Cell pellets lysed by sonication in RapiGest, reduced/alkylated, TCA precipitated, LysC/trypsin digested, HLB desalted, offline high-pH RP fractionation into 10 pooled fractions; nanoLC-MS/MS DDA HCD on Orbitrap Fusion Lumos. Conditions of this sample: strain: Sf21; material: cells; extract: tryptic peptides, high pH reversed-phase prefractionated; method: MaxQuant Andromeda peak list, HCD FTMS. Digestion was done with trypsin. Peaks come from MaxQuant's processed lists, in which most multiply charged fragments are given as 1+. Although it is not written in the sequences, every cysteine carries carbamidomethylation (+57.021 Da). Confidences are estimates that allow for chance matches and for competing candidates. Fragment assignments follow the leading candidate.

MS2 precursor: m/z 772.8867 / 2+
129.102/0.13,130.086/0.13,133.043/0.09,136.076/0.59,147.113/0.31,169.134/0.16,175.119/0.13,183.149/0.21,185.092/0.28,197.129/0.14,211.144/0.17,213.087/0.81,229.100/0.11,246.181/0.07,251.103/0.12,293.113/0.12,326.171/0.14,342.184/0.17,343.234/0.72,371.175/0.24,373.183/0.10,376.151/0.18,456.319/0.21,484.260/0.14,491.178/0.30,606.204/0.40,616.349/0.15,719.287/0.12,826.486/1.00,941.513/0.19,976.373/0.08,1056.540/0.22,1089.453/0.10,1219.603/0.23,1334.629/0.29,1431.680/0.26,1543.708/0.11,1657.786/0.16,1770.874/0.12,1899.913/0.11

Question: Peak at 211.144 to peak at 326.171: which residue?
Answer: Observed 115.027, residue mass 115.027, matched to aspartate (D).

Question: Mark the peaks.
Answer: y1-H2O at 129.102, y1-NH3 at 130.086, C(cam) immonium at 133.043, Y immonium at 136.076, y1 at 147.113, PV-CO internal at 169.134, a2 at 183.149, PD-CO internal at 185.092, PV internal at 197.129, b2 at 211.144, PD internal at 213.087, y2 at 246.181, b3 at 326.171, y3 at 343.234, PLC internal at 371.175, PDY internal at 376.151, y4 at 456.319, PLCL internal at 484.260, PDYD internal at 491.178, PDYDD internal at 606.204, y5 at 616.349, b6 at 719.287, y7 at 826.486, y8 at 941.513, y9 at 1056.540, b9 at 1089.453, y10 at 1219.603, y11 at 1334.629, y12 at 1431.680

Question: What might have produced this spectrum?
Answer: IPDYDDPLCLPVK, confident, 99%

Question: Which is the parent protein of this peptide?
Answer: Uncharacterized protein LOC118279338 (LOC118279338, A0A9R0ES88, Spodoptera frugiperda), residues 132 to 144 (other genes whose proteins hold it: 3).

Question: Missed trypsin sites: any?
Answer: It has none.

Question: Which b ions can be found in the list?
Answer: b2, b3, b6 and b9.